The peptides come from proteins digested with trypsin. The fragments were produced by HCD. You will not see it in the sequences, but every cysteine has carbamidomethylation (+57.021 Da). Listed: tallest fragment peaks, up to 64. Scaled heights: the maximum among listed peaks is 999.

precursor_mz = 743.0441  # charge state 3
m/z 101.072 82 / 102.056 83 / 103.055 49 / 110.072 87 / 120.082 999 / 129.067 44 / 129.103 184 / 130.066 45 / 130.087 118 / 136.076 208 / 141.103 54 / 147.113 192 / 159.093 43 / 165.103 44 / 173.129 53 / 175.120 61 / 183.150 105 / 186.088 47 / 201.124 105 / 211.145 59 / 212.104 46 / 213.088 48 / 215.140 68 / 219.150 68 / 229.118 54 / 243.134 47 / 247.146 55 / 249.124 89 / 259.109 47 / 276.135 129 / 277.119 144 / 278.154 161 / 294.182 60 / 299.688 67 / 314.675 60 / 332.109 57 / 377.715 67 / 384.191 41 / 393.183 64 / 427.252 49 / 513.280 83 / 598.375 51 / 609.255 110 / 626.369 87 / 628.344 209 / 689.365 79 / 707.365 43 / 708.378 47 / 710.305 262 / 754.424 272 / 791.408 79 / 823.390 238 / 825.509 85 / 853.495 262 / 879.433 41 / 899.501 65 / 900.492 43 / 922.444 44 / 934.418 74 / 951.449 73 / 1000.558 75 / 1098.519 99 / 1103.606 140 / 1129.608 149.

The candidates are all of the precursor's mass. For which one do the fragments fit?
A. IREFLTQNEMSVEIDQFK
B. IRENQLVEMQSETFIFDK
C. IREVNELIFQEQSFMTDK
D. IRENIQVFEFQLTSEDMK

IRENIQVFEFQLTSEDMK, option D.

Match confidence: almost certain
What each peak is: imm. Q at 101.072 | imm. E at 102.056 | imm. F at 120.082 | y1-H2O at 129.103 | y1-NH3 at 130.087 | y1 at 147.113 | internal LT at 215.140 | internal VF-CO at 219.150 | internal VF at 247.146 | internal FE-CO at 249.124 | internal FE-H2O at 259.109 | internal FQ at 276.135 | internal FE at 277.119 | y2 at 278.154 | internal SED at 332.109 | b6++ at 377.715 | y3 at 393.183 | b7++ at 427.252 | b4 at 513.280 | y5 at 609.255 | b5 at 626.369 | y6 at 710.305 | b6 at 754.424 | y7 at 823.390 | b7 at 853.495 | y8-NH3 at 934.418 | y8 at 951.449 | b8 at 1000.558 | y9 at 1098.519 | b9 at 1129.608